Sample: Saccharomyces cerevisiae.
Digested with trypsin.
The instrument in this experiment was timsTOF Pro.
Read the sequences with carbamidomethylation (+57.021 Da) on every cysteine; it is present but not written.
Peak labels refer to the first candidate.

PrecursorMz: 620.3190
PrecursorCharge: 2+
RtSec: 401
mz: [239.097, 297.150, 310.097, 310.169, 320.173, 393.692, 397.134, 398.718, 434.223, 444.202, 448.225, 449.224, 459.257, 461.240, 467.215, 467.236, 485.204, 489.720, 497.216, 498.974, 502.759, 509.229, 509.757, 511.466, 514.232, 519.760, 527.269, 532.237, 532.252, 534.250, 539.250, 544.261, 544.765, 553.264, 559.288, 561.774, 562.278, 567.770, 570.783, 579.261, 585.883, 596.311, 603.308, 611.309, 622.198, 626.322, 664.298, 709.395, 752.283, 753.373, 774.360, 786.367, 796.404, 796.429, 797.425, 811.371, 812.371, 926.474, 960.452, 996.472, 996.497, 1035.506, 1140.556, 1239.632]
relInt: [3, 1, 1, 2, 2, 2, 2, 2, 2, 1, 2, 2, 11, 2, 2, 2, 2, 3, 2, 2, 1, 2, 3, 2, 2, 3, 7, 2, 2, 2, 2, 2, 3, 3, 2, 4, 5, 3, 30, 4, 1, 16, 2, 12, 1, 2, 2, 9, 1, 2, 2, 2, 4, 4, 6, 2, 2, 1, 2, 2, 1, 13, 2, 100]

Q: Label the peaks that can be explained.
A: y7^2 398.718, b4 444.202, y4 459.257, y9^2 527.269, y10-H2O^2 561.774, y10-H2O^2 13C 562.278, y10^2 570.783, y5 596.311, p-H2O^2 611.309, y6 709.395, y7 796.429, b9 996.472, y9-H2O 1035.506, y10 1140.556, p 1239.632

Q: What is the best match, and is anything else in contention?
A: VSQESLHSQPK [high, 99%]

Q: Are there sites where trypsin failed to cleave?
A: Count: 0.